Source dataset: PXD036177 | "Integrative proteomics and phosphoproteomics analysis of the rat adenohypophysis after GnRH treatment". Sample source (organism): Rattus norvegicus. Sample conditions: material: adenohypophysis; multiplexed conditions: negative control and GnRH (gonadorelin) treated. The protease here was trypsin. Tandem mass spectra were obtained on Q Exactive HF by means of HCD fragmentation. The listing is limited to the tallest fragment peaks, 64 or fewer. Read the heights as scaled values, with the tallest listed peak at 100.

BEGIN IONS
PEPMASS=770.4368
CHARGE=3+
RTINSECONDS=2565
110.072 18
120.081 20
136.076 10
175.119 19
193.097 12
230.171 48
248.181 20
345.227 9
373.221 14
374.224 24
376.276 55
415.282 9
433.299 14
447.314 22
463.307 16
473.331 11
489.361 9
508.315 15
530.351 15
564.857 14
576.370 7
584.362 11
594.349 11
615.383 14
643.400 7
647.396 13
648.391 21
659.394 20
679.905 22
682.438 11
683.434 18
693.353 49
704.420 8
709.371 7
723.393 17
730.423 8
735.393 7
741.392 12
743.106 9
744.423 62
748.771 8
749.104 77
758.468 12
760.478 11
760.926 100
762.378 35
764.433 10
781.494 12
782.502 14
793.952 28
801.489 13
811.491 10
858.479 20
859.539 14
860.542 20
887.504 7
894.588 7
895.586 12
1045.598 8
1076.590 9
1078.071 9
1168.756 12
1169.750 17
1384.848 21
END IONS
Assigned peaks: 376.28: y1 +K(+229.16); 447.31: y2 +A; 594.35: y3 +M(+15.99); 723.39: y4 +E; 415.28: b3++ +(+229.16)-K(+229.16)LE; 508.32: b5++ +GE; 564.86: b6++ +L; 615.38: b7++ +T; 679.91: b8++ +E; 744.42: b9++ +E; 793.95: b10++ +V; 858.48: b11++ +E; 530.35: y3-CH4SO; 659.39: y4-CH4SO; 758.47: y5-CH4SO; 887.50: y6-CH4SO; 749.10: precursor-CH4SO+++; 764.43: precursor-H2O+++; 230.17: whole tag
Peptide: (+229.16)-K(+229.16)LEGELTEEVEM(+15.99)AK(+229.16) 99%
Mass error: +3.5 ppm; Cleavages seen: 10 of 13; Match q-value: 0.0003; Measured neutral mass: 2308.289 Da; Residues whose order the peaks leave open: K1-E3, G4-E5